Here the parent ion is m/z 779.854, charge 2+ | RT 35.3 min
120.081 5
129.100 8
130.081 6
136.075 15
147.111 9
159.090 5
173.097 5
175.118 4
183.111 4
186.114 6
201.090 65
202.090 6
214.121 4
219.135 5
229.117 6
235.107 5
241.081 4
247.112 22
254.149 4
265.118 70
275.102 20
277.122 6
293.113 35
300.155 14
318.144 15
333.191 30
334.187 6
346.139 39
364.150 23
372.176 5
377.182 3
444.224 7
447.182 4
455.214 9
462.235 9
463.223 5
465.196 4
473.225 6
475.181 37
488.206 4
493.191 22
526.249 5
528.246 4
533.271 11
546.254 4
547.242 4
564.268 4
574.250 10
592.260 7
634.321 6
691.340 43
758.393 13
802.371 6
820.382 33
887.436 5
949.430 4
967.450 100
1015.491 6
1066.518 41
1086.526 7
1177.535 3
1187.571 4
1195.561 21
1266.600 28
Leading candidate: EYAEVFEGTAEWK
Probability correct: 99%
Bonds covered: 11 of 12 | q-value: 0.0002 | Source protein: Aconitate hydratase A (acnA, P25516) | Species: Escherichia coli | Residues whose order the peaks leave open: E1-Y2
Assignments:
120.081 5 Imm-F
129.100 8 y1-H2O
130.081 6 ?
136.075 15 Imm-Y
147.111 9 y1
159.090 5 Imm-W
173.097 5 ?
175.118 4 ?
183.111 4 ?
186.114 6 ?
201.090 65 ?
202.090 6 ?
214.121 4 ?
219.135 5 ?
229.117 6 internal EV
235.107 5 internal YA
241.081 4 ?
247.112 22 ?
254.149 4 ?
265.118 70 a2
275.102 20 b2-H2O
277.122 6 ?
293.113 35 b2
300.155 14 internal AEV
318.144 15 ?
333.191 30 y2
334.187 6 ?
346.139 39 b3-H2O
364.150 23 b3
372.176 5 ?
377.182 3 ?
444.224 7 y3-H2O
447.182 4 ?
455.214 9 ?
462.235 9 y3
463.223 5 ?
465.196 4 a4
473.225 6 ?
475.181 37 b4-H2O
488.206 4 ?
493.191 22 b4
526.249 5 ?
528.246 4 ?
533.271 11 y4
546.254 4 ?
547.242 4 ?
564.268 4 a5
574.250 10 b5-H2O
592.260 7 b5
634.321 6 y5
691.340 43 y6
758.393 13 ?
802.371 6 y7-H2O
820.382 33 y7
887.436 5 ?
949.430 4 ?
967.450 100 y8
1015.491 6 ?
1066.518 41 y9
1086.526 7 ?
1177.535 3 ?
1187.571 4 ?
1195.561 21 y10
1266.600 28 y11

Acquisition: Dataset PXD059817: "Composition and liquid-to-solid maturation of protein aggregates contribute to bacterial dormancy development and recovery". The sample was sourced from Escherichia coli. The sample: material: cells; extract: insoluble protein aggregates (detergent-washed pellet). The protease used was trypsin. Recorded on Q Exactive HF.